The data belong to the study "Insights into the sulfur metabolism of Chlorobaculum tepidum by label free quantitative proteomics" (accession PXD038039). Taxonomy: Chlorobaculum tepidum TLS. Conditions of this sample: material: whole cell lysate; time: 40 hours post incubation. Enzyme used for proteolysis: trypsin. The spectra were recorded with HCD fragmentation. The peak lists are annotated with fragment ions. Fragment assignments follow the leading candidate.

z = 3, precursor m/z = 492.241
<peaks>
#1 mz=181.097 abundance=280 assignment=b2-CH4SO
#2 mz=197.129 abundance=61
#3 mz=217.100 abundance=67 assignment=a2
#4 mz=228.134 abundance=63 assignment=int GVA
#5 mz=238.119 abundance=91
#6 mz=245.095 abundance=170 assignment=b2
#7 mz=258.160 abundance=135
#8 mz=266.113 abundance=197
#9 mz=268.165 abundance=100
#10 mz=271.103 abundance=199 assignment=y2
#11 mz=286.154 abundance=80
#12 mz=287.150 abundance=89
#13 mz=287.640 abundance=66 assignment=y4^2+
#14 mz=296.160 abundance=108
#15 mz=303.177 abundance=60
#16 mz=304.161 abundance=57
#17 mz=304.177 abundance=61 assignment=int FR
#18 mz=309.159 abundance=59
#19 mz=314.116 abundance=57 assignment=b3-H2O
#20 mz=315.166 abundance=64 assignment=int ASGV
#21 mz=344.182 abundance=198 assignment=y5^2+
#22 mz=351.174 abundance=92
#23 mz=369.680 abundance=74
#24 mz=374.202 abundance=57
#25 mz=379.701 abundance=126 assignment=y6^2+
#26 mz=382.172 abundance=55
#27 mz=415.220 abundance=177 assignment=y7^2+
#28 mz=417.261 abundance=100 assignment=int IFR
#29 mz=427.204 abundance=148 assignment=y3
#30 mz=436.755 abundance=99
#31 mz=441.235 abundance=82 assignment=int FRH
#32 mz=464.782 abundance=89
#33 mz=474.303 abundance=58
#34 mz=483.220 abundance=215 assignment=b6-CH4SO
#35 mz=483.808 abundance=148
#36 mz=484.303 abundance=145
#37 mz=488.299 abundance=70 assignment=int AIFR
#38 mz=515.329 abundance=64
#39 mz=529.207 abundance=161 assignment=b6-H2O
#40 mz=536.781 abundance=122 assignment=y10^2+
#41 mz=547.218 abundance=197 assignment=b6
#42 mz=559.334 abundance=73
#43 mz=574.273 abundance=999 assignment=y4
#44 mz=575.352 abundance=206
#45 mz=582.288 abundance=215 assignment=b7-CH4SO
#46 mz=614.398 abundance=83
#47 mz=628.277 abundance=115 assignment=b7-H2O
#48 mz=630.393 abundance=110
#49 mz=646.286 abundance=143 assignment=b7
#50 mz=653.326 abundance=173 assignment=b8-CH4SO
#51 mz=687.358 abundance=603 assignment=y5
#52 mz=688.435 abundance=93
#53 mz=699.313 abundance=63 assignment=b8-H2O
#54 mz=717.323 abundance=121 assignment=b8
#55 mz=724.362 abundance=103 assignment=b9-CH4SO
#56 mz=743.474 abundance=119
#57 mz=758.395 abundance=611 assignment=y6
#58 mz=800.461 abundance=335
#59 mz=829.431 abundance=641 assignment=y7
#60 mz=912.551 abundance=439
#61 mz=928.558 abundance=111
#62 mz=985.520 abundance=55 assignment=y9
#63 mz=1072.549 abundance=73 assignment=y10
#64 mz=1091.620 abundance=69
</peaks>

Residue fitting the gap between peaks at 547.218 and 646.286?
A residue mass of 99.068, that of valine (V), matches the observed gap of 99.068.

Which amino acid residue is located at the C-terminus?
It is aspartate (D).

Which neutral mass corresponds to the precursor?
Neutral mass = 3 × (m/z − 1.00728) = 1473.701 Da.

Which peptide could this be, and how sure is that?
M[+15.9949]PSASGVAAIFRHD [very strong]